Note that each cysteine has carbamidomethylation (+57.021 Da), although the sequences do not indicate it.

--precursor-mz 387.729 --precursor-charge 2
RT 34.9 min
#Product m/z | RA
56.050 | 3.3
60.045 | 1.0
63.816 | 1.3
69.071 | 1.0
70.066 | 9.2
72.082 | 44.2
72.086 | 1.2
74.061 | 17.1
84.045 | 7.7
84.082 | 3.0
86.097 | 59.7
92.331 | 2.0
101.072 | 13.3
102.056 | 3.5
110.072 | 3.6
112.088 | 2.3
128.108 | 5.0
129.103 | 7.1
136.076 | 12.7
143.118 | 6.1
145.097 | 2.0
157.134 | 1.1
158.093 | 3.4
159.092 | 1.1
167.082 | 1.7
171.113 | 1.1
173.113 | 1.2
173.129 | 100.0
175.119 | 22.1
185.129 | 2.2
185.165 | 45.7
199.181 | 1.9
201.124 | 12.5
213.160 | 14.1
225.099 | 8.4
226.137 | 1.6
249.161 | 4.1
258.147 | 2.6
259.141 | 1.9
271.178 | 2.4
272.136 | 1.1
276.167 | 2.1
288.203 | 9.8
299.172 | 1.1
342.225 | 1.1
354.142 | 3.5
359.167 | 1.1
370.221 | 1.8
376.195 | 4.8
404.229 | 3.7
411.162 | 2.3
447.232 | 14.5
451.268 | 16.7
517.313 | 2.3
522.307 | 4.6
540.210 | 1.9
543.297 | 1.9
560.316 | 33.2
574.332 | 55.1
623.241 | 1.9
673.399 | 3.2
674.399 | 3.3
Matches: {"TVGLQTR": 0.99}
PTMs: none
Formula: C32H59N11O11
Calculated monoisotopic mass: 773.4396 Da
Matched intensity: 60%
Bonds covered: 6 of 6
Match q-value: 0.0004
Protein: Very-long-chain 3-oxoacyl-CoA reductase (Hsd17b12, O70503)
Protein's organism: Mus musculus
Precursor neutral mass: 773.443 Da
Residues the ladder does not order: none
Ion assignments: {"Imm-V": 72.082, "a1": 74.061, "Imm-Q-17": 84.045, "Imm-L/I": 86.097, "Imm-Q": 101.072, "Imm-R-17": 112.088, "GL-28 internal": 143.118, "y1-17": 158.093, "GL internal": 171.113, "a2": 173.129, "y1": 175.119, "b2": 201.124, "b3": 258.147, "y2-17": 259.141, "y2": 276.167, "GLQ internal": 299.172, "y3": 404.229, "y4": 517.313, "y5": 574.332, "y6": 673.399}

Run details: The biological material was derived from Mus musculus. The sample: strain: F9; tumor type: teratocarcinoma; extract: membrane-enriched fraction. Proteins were subjected to digestion with trypsin. The peptide ions were fragmented by HCD; the mass spectrometer was Q Exactive.